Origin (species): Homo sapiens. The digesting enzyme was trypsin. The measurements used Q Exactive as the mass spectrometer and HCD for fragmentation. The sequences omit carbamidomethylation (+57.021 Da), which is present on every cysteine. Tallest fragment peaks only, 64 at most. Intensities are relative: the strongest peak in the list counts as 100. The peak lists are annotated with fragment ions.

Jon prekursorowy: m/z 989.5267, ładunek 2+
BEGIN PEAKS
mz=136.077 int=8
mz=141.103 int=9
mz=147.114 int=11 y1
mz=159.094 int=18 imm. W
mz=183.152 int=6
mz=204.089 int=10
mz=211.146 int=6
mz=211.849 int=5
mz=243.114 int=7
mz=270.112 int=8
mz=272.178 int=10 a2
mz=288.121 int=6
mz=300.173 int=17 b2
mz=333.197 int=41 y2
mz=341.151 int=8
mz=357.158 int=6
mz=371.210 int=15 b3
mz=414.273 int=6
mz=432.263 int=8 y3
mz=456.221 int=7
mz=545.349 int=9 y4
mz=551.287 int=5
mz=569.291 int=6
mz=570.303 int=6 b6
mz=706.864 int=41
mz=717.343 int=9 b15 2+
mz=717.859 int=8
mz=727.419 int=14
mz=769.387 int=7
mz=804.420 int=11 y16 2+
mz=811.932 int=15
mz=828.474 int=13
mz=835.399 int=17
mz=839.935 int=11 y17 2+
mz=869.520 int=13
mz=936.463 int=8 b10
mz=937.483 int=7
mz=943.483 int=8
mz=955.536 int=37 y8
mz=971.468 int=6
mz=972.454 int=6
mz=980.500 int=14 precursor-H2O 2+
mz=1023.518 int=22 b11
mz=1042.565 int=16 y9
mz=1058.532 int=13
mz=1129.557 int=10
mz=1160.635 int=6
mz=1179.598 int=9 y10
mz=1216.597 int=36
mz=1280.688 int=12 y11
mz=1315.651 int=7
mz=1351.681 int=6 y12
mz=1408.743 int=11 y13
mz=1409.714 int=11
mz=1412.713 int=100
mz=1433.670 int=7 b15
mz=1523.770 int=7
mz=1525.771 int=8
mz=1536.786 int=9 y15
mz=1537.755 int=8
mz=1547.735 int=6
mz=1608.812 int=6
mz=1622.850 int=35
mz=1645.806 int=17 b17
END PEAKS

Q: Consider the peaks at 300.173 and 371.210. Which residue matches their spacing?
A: A residue mass of 71.037, that of alanine (A), matches the observed gap of 71.037.

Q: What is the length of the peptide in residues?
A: 19 residues long.

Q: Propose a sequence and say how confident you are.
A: IWAAGAGATHSPPTDLVWK (99%)

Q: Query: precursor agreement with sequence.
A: The m/z should be 989.5127 in theory, so the error is +14.1 ppm.

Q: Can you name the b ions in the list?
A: b2, b3, b6, b10, b11, b15 and b17.

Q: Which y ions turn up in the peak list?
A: y1, y2, y3, y4, y8, y9, y10, y11, y12, y13, y15, y16 and y17.

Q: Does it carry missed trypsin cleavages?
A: Zero.